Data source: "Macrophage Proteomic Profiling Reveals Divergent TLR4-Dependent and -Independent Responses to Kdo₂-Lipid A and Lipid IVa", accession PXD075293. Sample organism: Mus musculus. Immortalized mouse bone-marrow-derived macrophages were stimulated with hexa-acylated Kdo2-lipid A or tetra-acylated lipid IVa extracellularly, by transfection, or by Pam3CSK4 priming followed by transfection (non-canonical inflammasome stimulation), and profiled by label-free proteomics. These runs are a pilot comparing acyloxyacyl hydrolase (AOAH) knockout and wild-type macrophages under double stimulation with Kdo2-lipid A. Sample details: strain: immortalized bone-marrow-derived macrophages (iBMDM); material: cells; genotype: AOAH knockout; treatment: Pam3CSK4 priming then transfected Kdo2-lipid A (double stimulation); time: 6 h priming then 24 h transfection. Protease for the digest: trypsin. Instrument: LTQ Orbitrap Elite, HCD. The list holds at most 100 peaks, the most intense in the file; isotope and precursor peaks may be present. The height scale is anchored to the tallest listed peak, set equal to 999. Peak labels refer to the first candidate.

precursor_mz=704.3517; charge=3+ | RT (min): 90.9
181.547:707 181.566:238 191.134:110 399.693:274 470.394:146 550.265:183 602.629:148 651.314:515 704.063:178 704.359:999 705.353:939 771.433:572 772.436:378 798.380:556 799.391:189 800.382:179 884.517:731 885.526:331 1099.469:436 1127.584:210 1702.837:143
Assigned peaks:
- b_8, 884.52
- b_7, 771.43
- y_6, 798.38
- y_5, 651.31
- y_9, 1099.47
- b_7 isotope, 772.44
- b_8 isotope, 885.53
- y_6^2, 399.69
- y_4, 550.27
Ranking: {"SVIRDSLLQDGEFTM[Oxidation]DLR": "90%"}
Modified residues: oxidation on M15; Formula: C89H147N25O32S; Precursor mass error: -1.5 ppm; Bond coverage: 6 of 17; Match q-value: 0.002; Source protein: Profilin-1 (Pfn1, P62962); Position in protein: 72-89; Protein's organism: Mus musculus; Specificity: one end was not made by the enzyme; Residues whose order the peaks leave open: S1-L7, D10-E12, M15-R18